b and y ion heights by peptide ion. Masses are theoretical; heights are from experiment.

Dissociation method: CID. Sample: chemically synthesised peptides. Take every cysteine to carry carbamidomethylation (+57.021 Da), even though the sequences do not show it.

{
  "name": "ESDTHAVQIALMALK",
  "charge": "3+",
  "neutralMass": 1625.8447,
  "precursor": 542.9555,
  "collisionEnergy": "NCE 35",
  "mz_array": [217.082, 260.197, 288.183, 323.701, 331.234, 332.109, 370.664, 380.243, 434.693, 444.273, 462.274, 491.235, 493.807, 526.754, 529.326, 570.215, 575.359, 583.296, 597.855, 641.253, 646.396, 648.379, 684.335, 705.892, 740.321, 749.408, 759.480, 868.380, 887.538, 1052.501],
  "intensity_array": [0.02, 0.07, 0.06, 0.10, 0.17, 0.03, 0.06, 0.13, 0.10, 0.36, 0.42, 0.15, 0.04, 0.23, 0.02, 0.02, 1.00, 0.09, 0.03, 0.01, 0.78, 0.14, 0.14, 0.07, 0.10, 0.01, 0.52, 0.04, 0.12, 0.01],
  "annotation": ["b2", "y2", "y5++", "y6++", "y3", "b3", "b7++", "y7++", "b8++", "y8++", "y4", "b9++", "y9++", "b10++", "y10++", "b5", "y5", "b11++", "y11++", "b6", "y6", "y12++", "b13++", "y13++", "b7", "y14++", "y7", "b8", "y8", "b10"]
}

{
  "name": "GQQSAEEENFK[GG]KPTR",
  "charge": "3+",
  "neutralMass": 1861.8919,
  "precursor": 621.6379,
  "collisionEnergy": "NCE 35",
  "mz_array": [186.087, 251.161, 314.146, 372.230, 373.219, 401.178, 445.764, 472.215, 501.314, 502.785, 567.307, 601.258, 631.828, 696.349, 731.868, 745.847, 775.384, 839.413],
  "intensity_array": [0.06, 0.01, 0.04, 0.01, 0.03, 0.02, 0.02, 0.03, 0.02, 0.04, 0.07, 0.05, 0.10, 0.38, 0.41, 0.01, 0.54, 1.00],
  "annotation": ["b2", "y4++", "b3", "y5++", "y3", "b4", "y6++", "b5", "y4", "y7++", "y8++", "b6", "y9++", "y10++", "y11++", "b12++", "y12++", "y13++"]
}

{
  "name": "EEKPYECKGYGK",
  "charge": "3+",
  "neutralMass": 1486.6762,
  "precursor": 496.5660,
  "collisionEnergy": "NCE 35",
  "mz_array": [204.134, 212.613, 276.661, 356.676, 421.197, 424.219, 484.240, 502.729, 551.255, 552.314, 615.303, 671.293, 679.824, 712.345, 776.346, 841.387],
  "intensity_array": [0.01, 0.01, 0.01, 1.00, 0.02, 0.16, 0.07, 0.03, 0.72, 0.12, 0.10, 0.25, 0.01, 0.05, 0.04, 0.01],
  "annotation": ["y2", "y4++", "y5++", "y6++", "y7++", "y4", "b4", "y8++", "y9++", "y5", "y10++", "b11++", "y11++", "y6", "b6", "y7"]
}

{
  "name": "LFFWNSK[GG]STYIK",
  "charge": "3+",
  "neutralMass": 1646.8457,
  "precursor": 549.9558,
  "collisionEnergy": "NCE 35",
  "mz_array": [261.160, 408.228, 423.260, 427.243, 470.759, 519.264, 524.308, 527.780, 594.307, 611.340, 613.304, 620.820, 694.835, 708.350, 751.377, 767.888, 795.382, 940.510, 1054.553],
  "intensity_array": [0.14, 0.03, 0.02, 0.03, 0.05, 0.05, 0.07, 0.08, 0.02, 0.11, 0.02, 0.17, 1.00, 0.02, 0.01, 0.20, 0.02, 0.01, 0.02],
  "annotation": ["b2", "b3", "y3", "y6++", "y7++", "b7++", "y4", "y8++", "b4", "y5", "b9++", "y9++", "b10++", "b5", "b11++", "y11++", "b6", "y7", "y8"]
}

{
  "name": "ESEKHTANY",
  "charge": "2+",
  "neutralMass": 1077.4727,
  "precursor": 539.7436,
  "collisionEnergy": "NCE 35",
  "mz_array": [182.081, 217.082, 296.124, 346.124, 367.161, 392.185, 431.706, 449.207, 468.209, 475.222, 605.268, 611.278, 712.326, 733.363, 783.363, 862.405, 897.406],
  "intensity_array": [0.12, 0.02, 0.44, 0.02, 0.28, 0.02, 0.65, 1.00, 0.14, 0.33, 0.16, 0.05, 0.14, 0.19, 0.42, 0.16, 0.05],
  "annotation": ["y1", "b2", "y2", "b3", "y3", "b7++", "y7++", "b8++", "y4", "y8++", "y5", "b5", "b6", "y6", "b7", "y7", "b8"]
}

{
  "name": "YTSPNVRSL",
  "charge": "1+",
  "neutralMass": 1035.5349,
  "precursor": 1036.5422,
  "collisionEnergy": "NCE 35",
  "mz_array": [352.150, 375.235, 474.303, 563.246, 588.346, 662.314, 685.399, 772.431, 818.416, 873.479, 905.448],
  "intensity_array": [0.01, 0.06, 0.14, 0.04, 0.03, 0.13, 0.47, 0.25, 1.00, 0.04, 0.42],
  "annotation": ["b3", "y3", "y4", "b5", "y5", "b6", "y6", "y7", "b7", "y8", "b8"]
}

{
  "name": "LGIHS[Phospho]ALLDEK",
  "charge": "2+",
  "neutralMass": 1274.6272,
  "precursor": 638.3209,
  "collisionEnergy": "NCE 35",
  "mz_array": [276.155, 284.197, 294.631, 330.149, 386.691, 391.182, 421.256, 496.726, 500.747, 504.266, 553.268, 565.268, 581.779, 588.254, 617.350, 659.291, 688.388, 772.375, 855.386, 885.459, 992.445, 1000.486, 1129.529, 1162.550],
  "intensity_array": [0.94, 0.04, 0.03, 0.08, 0.03, 0.38, 0.31, 1.00, 0.04, 0.45, 0.39, 0.05, 0.32, 0.30, 0.28, 0.10, 0.17, 0.34, 0.39, 0.31, 0.06, 0.92, 0.21, 0.02],
  "annotation": ["y2", "b3", "b5++", "b6++", "b7++", "y3", "b4", "y8++", "b9++", "y4", "y9++", "b10++", "y10++", "b5", "y5", "b6", "y6", "b7", "y7", "b8", "y8", "b9", "b10", "y10"]
}

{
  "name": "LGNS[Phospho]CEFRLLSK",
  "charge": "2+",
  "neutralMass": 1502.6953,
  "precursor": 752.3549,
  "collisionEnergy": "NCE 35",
  "mz_array": [234.145, 285.156, 347.229, 382.245, 452.154, 460.313, 522.702, 526.781, 579.244, 610.281, 612.185, 616.414, 635.786, 667.302, 679.302, 695.813, 741.227, 763.482, 888.296, 892.525, 1044.397, 1052.556, 1157.481, 1219.554, 1270.565, 1357.597],
  "intensity_array": [0.45, 0.11, 0.38, 0.11, 0.14, 0.78, 0.21, 0.15, 0.56, 0.72, 0.44, 0.92, 0.51, 0.84, 0.52, 0.40, 0.33, 0.65, 0.22, 0.37, 0.43, 0.81, 0.51, 0.12, 1.00, 0.18],
  "annotation": ["y2", "b3", "y3", "y6++", "b4", "y4", "b8++", "y8++", "b9++", "y9++", "b5", "y5", "b10++", "y10++", "b11++", "y11++", "b6", "y6", "b7", "y7", "b8", "y8", "b9", "y9", "b10", "b11"]
}

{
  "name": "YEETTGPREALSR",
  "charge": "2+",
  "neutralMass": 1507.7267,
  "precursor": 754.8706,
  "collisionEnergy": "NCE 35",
  "mz_array": [262.151, 293.113, 375.235, 414.738, 422.156, 443.249, 446.272, 493.773, 523.203, 544.296, 575.315, 608.818, 624.251, 673.339, 731.416, 828.469, 885.490, 934.427, 1063.469, 1134.506, 1247.590, 1334.622],
  "intensity_array": [0.01, 0.06, 0.02, 0.02, 0.03, 0.06, 0.18, 0.07, 0.03, 0.48, 0.07, 1.00, 0.02, 0.03, 0.03, 0.01, 0.02, 0.04, 0.17, 0.04, 0.09, 0.13],
  "annotation": ["y2", "b2", "y3", "y7++", "b3", "y8++", "y4", "y9++", "b4", "y10++", "y5", "y11++", "b5", "y12++", "y6", "y7", "y8", "b8", "b9", "b10", "b11", "b12"]
}

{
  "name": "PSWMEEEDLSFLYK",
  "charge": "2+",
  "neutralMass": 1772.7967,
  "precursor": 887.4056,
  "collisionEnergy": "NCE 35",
  "mz_array": [310.176, 371.171, 423.260, 502.212, 570.329, 572.282, 631.254, 657.361, 702.324, 760.297, 770.445, 795.363, 838.879, 889.340, 1004.367, 1014.514, 1117.451, 1143.557, 1204.483, 1272.599, 1351.551, 1403.640, 1464.635, 1589.719, 1627.698, 1676.751],
  "intensity_array": [0.21, 0.23, 0.20, 0.12, 0.39, 0.03, 0.28, 0.60, 0.02, 0.21, 0.51, 0.37, 0.05, 0.01, 0.39, 0.72, 0.23, 0.97, 0.18, 1.00, 0.08, 0.58, 0.14, 0.22, 0.10, 0.09],
  "annotation": ["y2", "b3", "y3", "b4", "y4", "y9++", "b5", "y5", "y11++", "b6", "y6", "y12++", "y13++", "b7", "b8", "y8", "b9", "y9", "b10", "y10", "b11", "y11", "b12", "y12", "b13", "y13"]
}